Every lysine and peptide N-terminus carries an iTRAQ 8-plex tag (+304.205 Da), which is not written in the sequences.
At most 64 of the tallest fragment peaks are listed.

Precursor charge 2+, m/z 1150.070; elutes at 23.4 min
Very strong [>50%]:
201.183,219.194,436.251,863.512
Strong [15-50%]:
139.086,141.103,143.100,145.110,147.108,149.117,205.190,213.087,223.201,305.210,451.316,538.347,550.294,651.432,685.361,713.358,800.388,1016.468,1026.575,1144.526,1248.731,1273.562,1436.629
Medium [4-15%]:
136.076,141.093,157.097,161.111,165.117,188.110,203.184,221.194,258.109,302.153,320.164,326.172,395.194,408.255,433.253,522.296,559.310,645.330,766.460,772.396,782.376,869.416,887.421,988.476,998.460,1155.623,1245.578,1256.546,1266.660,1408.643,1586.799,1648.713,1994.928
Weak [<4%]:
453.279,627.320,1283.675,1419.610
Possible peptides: {"MNYSSEQEYPDLSK": "confident"}
PTMs: only the fixed ones; Monoisotopic mass: 2298.1299 Da; Residues the ladder does not order: none
Labelled peaks:
imm(Y): 136.08
int. PD: 213.09
int. EQ: 258.11
whole tag: 305.21
int. PDL: 326.17
a1: 408.26
b1: 436.25
y1: 451.32
a2: 522.30
y2: 538.35
b2: 550.29
y3: 651.43
a3: 685.36
b3: 713.36
y4: 766.46
a4: 772.40
b4-H2O: 782.38
b4: 800.39
y5: 863.51
b5-H2O: 869.42
b5: 887.42
a6: 988.48
b6-H2O: 998.46
b6: 1016.47
y6: 1026.58
b7: 1144.53
y7: 1155.62
a8: 1245.58
b8-NH3: 1256.55
y8-NH3: 1266.66
b8: 1273.56
y8: 1283.68
b9-NH3: 1419.61
b9: 1436.63
y11: 1586.80
b11: 1648.71

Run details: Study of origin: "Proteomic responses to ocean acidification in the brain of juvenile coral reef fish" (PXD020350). Sample organism: Acanthochromis polyacanthus. Whole brain proteins from AllPrep flow-through, acetone precipitated, urea lysis, trypsin digestion, Sep-Pak desalting, iTRAQ 8-plex labelling of pooled samples, SCX fractionation into 15 fractions, nanoLC-MS/MS on Q Exactive HF, positive mode, top-10 HCD, three technical replicates. Experimental condition: material: whole brain; time: juvenile, 5 weeks old; extract: protein, tryptic peptides, SCX fractionated; mixed channels: control and elevated CO2 (short-term, long-term, inter-generational) for sensitive and tolerant parental phenotypes. The protease here was trypsin. Measurements were performed with Q Exactive HF as the instrument.